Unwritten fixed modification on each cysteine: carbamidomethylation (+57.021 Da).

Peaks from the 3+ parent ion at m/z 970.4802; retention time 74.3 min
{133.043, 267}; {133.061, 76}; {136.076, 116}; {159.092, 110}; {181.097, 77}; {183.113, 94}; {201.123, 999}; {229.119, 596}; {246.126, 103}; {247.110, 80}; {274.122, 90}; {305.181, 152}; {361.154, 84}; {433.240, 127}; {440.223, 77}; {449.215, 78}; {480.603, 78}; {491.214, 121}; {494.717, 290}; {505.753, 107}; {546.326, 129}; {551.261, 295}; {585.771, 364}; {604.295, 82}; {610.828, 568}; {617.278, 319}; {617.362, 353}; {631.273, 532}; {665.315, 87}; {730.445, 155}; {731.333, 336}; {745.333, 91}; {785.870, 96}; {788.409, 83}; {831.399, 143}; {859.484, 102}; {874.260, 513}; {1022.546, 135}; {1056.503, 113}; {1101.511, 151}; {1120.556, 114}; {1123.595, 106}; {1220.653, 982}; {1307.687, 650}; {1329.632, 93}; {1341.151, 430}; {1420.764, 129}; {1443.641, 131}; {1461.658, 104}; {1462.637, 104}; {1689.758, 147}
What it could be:
* VEPADRYPQCLCLSPTYELALQTGK, 99%
PTMs: only the fixed ones | Chemical formula: C127H201N33O41S2 | Calculated mass: 2908.4099 Da | Matched intensity: 64% | Bond coverage: 15 of 24 | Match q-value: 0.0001 | From protein: ATP-dependent RNA helicase DDX19A (Ddx19a, Q61655) | Location: 155-179 | Protein's organism: Mus musculus | Measured neutral mass: 2908.419 Da | Residues the ladder does not order: V1-E2, P3-Y7, P8-Q9, C10-L11, T23-K25
Explained peaks:
| m/z | ion |
|---|---|
| 133.043 | imm(C(cam)) |
| 136.076 | imm(Y) |
| 201.123 | a2 |
| 229.119 | b2 |
| 246.126 | internal CL-28 |
| 274.122 | internal CL |
| 305.181 | y3 |
| 361.154 | internal CLS |
| 433.240 | y4 |
| 440.223 | internal PADR |
| 491.214 | internal PTYE |
| 546.326 | y5 |
| 604.295 | internal PTYEL |
| 610.828 | y11^2+ |
| 617.362 | y6 |
| 665.315 | b11^2+ |
| 730.445 | y7 |
| 745.333 | b12^2+ |
| 831.399 | b7 |
| 859.484 | y8 |
| 1022.546 | y9 |
| 1056.503 | b9 |
| 1123.595 | y10 |
| 1220.653 | y11 |
| 1307.687 | y12 |
| 1329.632 | b11 |
| 1341.151 | y23^2+ |
| 1420.764 | y13 |
| 1689.758 | b14 |

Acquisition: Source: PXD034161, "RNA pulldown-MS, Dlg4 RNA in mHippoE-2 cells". The sample originates from Mus musculus. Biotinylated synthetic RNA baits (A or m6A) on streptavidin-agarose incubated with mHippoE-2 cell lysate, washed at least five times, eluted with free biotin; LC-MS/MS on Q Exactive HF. Recorded for this sample: strain: mHippoE-2; material: hippocampal cell line lysate; extract: RNA pulldown, streptavidin-agarose, biotin elution. The sample was digested using trypsin. The instrument used was Q Exactive HF.